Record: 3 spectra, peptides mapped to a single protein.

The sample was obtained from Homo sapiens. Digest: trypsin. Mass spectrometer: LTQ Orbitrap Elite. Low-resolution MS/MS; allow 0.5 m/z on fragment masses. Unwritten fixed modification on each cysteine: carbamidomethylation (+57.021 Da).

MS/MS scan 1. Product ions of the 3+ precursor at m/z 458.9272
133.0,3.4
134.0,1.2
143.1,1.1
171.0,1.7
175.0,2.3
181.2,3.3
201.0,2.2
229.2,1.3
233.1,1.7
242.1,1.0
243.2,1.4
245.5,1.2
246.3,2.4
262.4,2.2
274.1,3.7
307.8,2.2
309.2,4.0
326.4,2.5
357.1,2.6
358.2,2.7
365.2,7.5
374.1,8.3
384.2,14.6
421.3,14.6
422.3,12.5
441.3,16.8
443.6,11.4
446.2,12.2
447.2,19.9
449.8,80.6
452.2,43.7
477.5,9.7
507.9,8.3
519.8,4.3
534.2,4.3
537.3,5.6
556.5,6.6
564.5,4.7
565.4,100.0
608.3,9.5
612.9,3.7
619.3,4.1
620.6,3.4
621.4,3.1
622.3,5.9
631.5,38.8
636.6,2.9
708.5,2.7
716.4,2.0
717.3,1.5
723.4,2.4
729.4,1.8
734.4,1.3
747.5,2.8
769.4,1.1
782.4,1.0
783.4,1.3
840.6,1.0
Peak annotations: b2 (246.3) | b4++ (262.4) | y2 (309.2) | b6++ (384.2) | y10+++ (421.3) | b8++ (477.5) | y8++ (507.9) | y4 (537.3) | y9++ (565.4) | y5 (608.3) | y10++ (631.5) | y6 (723.4)
Peptide call: LK[Label:2H(4)]DR[Label:13C(6)]EDADIQR[Label:13C(6)] (very high, 99%)

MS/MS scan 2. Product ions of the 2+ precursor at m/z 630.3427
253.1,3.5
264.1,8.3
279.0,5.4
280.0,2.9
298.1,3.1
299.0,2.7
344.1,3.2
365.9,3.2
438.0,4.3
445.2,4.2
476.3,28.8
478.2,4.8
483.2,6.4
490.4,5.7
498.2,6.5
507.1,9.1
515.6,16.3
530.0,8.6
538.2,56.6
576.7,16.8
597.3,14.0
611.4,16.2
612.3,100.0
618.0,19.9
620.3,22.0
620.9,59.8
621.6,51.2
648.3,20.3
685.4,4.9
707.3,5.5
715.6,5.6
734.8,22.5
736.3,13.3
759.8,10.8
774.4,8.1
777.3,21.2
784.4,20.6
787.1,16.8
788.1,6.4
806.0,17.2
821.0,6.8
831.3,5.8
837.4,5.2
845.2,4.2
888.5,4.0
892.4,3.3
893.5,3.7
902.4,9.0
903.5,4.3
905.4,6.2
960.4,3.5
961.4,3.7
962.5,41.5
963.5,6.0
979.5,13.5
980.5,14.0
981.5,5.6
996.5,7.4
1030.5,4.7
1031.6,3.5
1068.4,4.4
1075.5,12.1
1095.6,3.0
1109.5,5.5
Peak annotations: y2 (264.1) | b3 (298.1) | y4 (476.3) | b5 (483.2) | y10++ (538.2) | b6 (612.3) | precursor-H2O++ (620.9) | y6 (648.3) | y7 (777.3) | b8 (784.4) | y8 (905.4) | y9 (962.5) | y9 M+1 (963.5) | b10 (996.5) | y10 (1075.5) | b11 (1109.5)
Peptide call: ALIGQEGDPDLK[Label:2H(4)] (very high, 99%)

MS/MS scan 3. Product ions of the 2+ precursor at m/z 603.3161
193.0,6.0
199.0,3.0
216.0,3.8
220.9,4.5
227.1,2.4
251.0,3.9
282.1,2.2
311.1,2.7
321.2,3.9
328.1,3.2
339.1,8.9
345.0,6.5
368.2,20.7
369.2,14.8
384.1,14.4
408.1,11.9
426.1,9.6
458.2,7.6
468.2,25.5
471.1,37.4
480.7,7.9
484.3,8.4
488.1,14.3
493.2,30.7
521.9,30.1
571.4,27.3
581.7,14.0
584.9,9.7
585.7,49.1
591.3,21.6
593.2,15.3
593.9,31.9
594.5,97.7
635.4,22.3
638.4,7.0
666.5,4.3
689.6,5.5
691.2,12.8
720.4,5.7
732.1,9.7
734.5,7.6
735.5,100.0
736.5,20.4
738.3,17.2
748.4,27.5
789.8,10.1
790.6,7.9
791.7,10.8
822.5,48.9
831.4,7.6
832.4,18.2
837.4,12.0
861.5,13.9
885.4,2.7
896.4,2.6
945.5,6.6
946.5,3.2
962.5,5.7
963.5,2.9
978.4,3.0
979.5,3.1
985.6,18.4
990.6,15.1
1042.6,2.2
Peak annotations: a2 (193.0) | b2 (220.9) | y2 (282.1) | y7++ (368.2) | y3 (369.2) | b3 (384.1) | y4 (468.2) | b4 (471.1) | y9-H2O++ (484.3) | y9++ (493.2) | precursor-H2O++ (594.5) | y6 (638.4) | b7-H2O (720.4) | y7 (735.5) | y7 M+1 (736.5) | b7 (738.3) | y8 (822.5) | b8 (837.4) | y9 (985.6)
Peptide call: GYYSPGIVSTR[Label:13C(6)] (very high, 99%)

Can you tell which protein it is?
General transcription factor 3C polypeptide 1 (GTF3C1, Q12789).